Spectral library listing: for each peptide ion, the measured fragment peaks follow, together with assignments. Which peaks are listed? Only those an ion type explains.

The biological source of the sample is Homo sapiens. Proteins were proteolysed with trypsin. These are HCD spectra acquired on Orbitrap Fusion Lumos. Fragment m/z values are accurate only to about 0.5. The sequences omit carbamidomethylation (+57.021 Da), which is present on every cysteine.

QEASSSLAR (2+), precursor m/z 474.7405
```
> 101.1/4 (a1)
> 175.1/8 (y1)
> 228.2/13 (y2-H2O)
> 229.1/100 (y2-NH3)
> 240.1/5 (b2-H2O)
> 246.2/72 (y2)
> 258.0/2 (b2)
> 359.2/18 (y3)
> 360.3/5 (y3 iso1)
> 446.2/5 (y4)
> 533.3/4 (y5)
> 602.3/2 (y6-H2O)
> 620.3/5 (y6)
> 673.3/3 (y7-H2O)
> 686.3/3 (b7-NH3)
> 691.4/7 (y7)
> 692.4/2 (y7 iso1)
> 820.4/3 (y8)
```
Confidence: 99%